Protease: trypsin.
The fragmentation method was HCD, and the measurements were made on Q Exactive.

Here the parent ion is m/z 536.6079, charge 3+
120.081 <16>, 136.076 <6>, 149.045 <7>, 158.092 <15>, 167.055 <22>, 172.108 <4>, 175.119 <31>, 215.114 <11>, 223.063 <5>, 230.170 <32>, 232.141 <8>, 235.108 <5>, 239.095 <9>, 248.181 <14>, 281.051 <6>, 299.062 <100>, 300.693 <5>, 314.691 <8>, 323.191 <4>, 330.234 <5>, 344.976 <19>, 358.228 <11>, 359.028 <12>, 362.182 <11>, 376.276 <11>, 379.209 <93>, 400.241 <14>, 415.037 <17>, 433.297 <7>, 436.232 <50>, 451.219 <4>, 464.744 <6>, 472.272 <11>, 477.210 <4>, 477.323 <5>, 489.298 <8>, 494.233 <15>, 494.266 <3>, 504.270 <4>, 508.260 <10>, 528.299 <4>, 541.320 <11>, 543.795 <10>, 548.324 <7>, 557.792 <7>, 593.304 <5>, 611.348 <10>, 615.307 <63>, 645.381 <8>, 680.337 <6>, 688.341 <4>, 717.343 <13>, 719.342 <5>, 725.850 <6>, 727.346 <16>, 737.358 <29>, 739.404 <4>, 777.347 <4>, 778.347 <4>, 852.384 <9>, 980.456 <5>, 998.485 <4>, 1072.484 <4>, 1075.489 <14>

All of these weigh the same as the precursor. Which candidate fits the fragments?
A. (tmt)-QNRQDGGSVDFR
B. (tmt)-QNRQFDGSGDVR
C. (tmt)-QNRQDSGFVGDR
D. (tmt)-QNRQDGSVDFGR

Result: D, (tmt)-QNRQDGSVDFGR. Counting the matched b and y ions gives 11 for A, 7 for B, 11 for C and 16 for D.

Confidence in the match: secure
Peak identities: 120.081 = imm. F | 158.092 = y1-NH3 | 175.119 = y1 | 215.114 = y2-NH3 | 230.170 = intact tag | 232.141 = y2 | 314.691 = b3++ | 330.234 = a1 | 358.228 = b1 | 362.182 = y3-NH3 | 379.209 = y3 | 436.232 = b5++ | 464.744 = b6++ | 472.272 = b2 | 477.210 = y4-NH3 | 494.233 = y4 | 508.260 = b7++ | 557.792 = b8++ | 593.304 = y5 | 611.348 = b3-NH3 | 615.307 = b9++ | 680.337 = y6 | 719.342 = y7-H2O | 737.358 = y7 | 739.404 = b4-NH3 | 852.384 = y8 | 998.485 = b7-NH3